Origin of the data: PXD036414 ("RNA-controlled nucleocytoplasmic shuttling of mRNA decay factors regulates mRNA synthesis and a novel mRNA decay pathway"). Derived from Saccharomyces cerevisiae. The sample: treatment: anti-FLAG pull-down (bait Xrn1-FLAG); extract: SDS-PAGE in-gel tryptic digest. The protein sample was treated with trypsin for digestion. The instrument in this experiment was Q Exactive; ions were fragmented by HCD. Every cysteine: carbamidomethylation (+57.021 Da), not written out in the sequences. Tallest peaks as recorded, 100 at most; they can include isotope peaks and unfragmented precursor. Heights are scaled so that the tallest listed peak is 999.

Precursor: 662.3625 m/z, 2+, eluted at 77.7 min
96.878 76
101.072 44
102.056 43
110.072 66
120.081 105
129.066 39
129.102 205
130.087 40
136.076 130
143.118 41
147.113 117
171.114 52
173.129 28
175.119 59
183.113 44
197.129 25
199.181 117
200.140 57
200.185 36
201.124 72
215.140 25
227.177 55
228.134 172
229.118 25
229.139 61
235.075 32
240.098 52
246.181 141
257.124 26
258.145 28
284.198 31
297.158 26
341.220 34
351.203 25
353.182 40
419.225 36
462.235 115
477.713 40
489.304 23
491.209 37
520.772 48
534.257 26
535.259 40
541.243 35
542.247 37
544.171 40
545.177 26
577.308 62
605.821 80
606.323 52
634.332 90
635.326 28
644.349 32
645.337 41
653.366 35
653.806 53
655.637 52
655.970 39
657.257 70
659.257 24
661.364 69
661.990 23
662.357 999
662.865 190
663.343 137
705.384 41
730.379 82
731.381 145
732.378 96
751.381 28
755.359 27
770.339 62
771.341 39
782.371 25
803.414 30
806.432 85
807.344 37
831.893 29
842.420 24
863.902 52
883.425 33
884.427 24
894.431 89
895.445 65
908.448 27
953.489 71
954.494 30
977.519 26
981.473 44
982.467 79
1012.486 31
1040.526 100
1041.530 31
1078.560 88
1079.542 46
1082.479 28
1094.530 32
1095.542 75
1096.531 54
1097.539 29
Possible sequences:
#1 IGLSFTTDKDVK - 99%
Modified residues: none; Formula: C59H98N14O20; Calculated monoisotopic mass: 1322.7082 Da; Precursor mass error: +1.7 ppm; Matched intensity: 23%; Observed mass: 1322.710 Da; Stretches of unproven order: T7-D8, K9-D10
Fragment assignments:
ion	m/z
imm(F)	120.081
y1-H2O	129.102
y1-NH3	130.087
a2	143.118
y1	147.113
b2	171.114
y2	246.181
int(GLS)	258.145
b3	284.198
y4	489.304
y9 2+	520.772
y10 2+	577.308
y11 2+	605.821
y11 2+ iso1	606.323
precursor-H2O 2+	653.366
y6	705.384
y7	806.432
y8	953.489
y8 iso1	954.494
y9	1040.526
y9 iso1	1041.530
b10	1078.560